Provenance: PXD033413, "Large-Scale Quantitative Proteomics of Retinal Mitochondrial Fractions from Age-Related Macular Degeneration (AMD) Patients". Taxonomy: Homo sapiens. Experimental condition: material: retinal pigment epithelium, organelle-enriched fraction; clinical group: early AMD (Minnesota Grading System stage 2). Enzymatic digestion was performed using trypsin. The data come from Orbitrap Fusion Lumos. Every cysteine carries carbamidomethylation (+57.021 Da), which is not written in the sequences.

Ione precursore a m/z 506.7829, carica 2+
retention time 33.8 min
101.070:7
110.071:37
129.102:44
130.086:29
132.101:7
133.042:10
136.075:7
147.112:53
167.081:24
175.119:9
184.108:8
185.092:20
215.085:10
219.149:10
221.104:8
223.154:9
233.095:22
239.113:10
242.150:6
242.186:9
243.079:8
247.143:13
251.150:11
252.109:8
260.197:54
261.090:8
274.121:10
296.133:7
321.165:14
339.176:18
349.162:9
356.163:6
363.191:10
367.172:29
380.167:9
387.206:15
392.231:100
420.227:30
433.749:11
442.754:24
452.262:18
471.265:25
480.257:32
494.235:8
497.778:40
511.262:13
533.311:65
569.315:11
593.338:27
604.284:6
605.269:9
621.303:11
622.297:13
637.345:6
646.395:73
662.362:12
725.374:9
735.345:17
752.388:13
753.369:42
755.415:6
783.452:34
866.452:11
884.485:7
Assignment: AGTHILCIK
Reliability: 99%
Elemental formula: C44H77N13O12S
Error: -2.3 ppm
Intensity explained: 73%
Bonds covered: 8 of 8
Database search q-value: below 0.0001
Protein's organism: Homo sapiens
Stretches of unproven order: none
What each peak is:
101.070:7 [a2]
110.071:37 [imm H]
129.102:44 [y1-H2O]
130.086:29 [y1-NH3]
132.101:7 [?]
133.042:10 [imm C(cam)]
136.075:7 [?]
147.112:53 [y1]
167.081:24 [?]
175.119:9 [?]
184.108:8 [?]
185.092:20 [?]
215.085:10 [?]
219.149:10 [?]
221.104:8 [TH-H2O internal]
223.154:9 [HI-CO internal]
233.095:22 [?]
239.113:10 [TH internal]
242.150:6 [?]
242.186:9 [y2-H2O]
243.079:8 [?]
247.143:13 [?]
251.150:11 [HI internal]
252.109:8 [?]
260.197:54 [y2]
261.090:8 [?]
274.121:10 [LC internal]
296.133:7 [GTH internal]
321.165:14 [?]
339.176:18 [a4]
349.162:9 [b4-H2O]
356.163:6 [?]
363.191:10 [?]
367.172:29 [b4]
380.167:9 [?]
387.206:15 [ILC internal]
392.231:100 [y6++]
420.227:30 [y3]
433.749:11 [y7-H2O++]
442.754:24 [y7++]
452.262:18 [a5]
471.265:25 [y8++]
480.257:32 [b5]
494.235:8 [?]
497.778:40 [precursor-H2O++]
511.262:13 [?]
533.311:65 [y4]
569.315:11 [?]
593.338:27 [b6]
604.284:6 [?]
605.269:9 [?]
621.303:11 [?]
622.297:13 [?]
637.345:6 [?]
646.395:73 [y5]
662.362:12 [?]
725.374:9 [a7]
735.345:17 [?]
752.388:13 [?]
753.369:42 [b7]
755.415:6 [?]
783.452:34 [y6]
866.452:11 [b8]
884.485:7 [?]